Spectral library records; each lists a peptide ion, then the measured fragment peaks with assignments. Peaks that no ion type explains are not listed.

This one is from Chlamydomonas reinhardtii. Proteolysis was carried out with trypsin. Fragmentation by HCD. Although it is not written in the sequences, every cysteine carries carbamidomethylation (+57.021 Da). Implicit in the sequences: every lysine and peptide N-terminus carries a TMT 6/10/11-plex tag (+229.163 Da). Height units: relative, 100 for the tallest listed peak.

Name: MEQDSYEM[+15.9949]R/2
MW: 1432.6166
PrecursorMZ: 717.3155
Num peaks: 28
112.087 5 R-NH3 immonium
136.075 12 Y immonium
158.092 8 y1-NH3
175.118 20 y1
230.169 27 whole tag
258.155 34 y2-CH4SO
322.153 4 y2
333.214 6 a1
361.209 10 b1
462.257 3 a2
490.251 12 b2
590.312 3 a3
618.309 6 b3
637.291 29 y5-CH4SO
685.313 100 precursor-CH4SO++
701.294 2 y5
733.336 33 b4
752.319 2 y6-CH4SO
792.372 3 a5
802.357 5 b5-H2O
820.367 17 b5
880.377 5 y7-CH4SO
955.434 12 a6
965.421 3 b6-H2O
983.428 11 b6
1009.416 8 y8-CH4SO
1084.477 7 a7
1112.471 18 b7
Match confidence: 99%

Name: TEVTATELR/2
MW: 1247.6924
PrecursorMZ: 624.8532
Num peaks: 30
112.087 7 R-NH3 immonium
158.092 22 y1-NH3
175.118 71 y1
230.169 56 whole tag
231.097 6 int(TE)
271.175 21 y2-NH3
288.202 100 y2
303.221 9 a1
331.216 18 b1
432.263 10 a2
460.259 38 b2
531.332 8 a3
559.327 31 b3
589.330 6 y5
615.846 15 precursor-H2O++
642.363 8 b4-H2O
660.374 32 b4
690.375 14 y6
703.413 5 a5
713.399 7 b5-H2O
731.411 33 b5
789.443 26 y7
804.463 5 a6
814.448 21 b6-H2O
832.458 28 b6
900.476 4 y8-H2O
918.485 19 y8
933.505 10 a7
943.488 15 b7-H2O
961.500 42 b7
Match confidence: 99%

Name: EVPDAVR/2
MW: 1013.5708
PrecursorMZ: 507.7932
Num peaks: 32
112.087 6 R-NH3 immonium
143.117 8 int(AV-CO)
157.108 2 y1-H2O
158.092 15 y1-NH3
171.112 8 int(AV)
175.118 80 y1
213.086 9 int(PD)
230.169 23 whole tag
257.160 7 y2-NH3
274.186 3 y2
284.123 11 int(PDA)
312.154 2 int(VPD)
328.197 5 y3-NH3
331.217 15 a1
345.223 91 y3
359.212 51 b1
383.191 8 int(VPDA)
430.285 14 a2
443.223 4 y4-NH3
458.280 57 b2
460.250 2 y4
498.786 2 precursor-H2O++
540.276 10 y5-NH3
555.332 2 b3
557.302 19 y5
639.344 2 y6-NH3
656.371 26 y6
670.359 100 b4
713.401 6 a5
741.396 47 b5
812.470 4 a6
840.463 4 b6
Match confidence: 99%

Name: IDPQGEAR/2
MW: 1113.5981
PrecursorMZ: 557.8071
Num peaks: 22
112.087 5 R-NH3 immonium
158.092 9 y1-NH3
175.119 23 y1
226.118 4 int(PQ)
229.129 5 y2-NH3
230.170 35 whole tag
246.156 30 y2
283.140 2 int(PQG)
315.259 10 a1
343.254 11 b1
412.180 4 int(PQGE)
432.220 2 y4
458.281 66 b2
639.320 4 y6-H2O
640.304 7 y6-NH3
655.398 3 a4
657.331 100 y6
683.391 6 b4
740.414 7 b5
772.356 4 y7
841.460 6 a6
869.456 10 b6
Match confidence: 99%